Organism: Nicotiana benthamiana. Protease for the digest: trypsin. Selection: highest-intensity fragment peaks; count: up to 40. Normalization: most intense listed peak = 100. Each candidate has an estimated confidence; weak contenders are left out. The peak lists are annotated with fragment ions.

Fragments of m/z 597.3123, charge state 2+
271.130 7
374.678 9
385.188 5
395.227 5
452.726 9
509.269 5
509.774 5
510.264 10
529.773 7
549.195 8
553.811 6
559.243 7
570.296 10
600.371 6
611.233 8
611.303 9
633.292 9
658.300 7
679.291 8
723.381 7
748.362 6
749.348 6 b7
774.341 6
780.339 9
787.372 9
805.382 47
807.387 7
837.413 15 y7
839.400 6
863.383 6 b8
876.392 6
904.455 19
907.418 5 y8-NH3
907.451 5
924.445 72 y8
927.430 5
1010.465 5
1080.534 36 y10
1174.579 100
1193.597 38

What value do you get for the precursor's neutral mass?
Applying (m/z − 1.00728) × 2 yields 1192.610 Da.

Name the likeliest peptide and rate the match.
{"LGVSDYNNALK": 0.99}

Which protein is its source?
D-ribulose kinase (LOC104222693, A0A1U7WDG6, Nicotiana sylvestris), residues 208 to 218; it is shared, with other genes numbering 1.

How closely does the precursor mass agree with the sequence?
The deviation from the calculated m/z of 597.3117 is +1.0 ppm.

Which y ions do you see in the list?
y7, y8 and y10.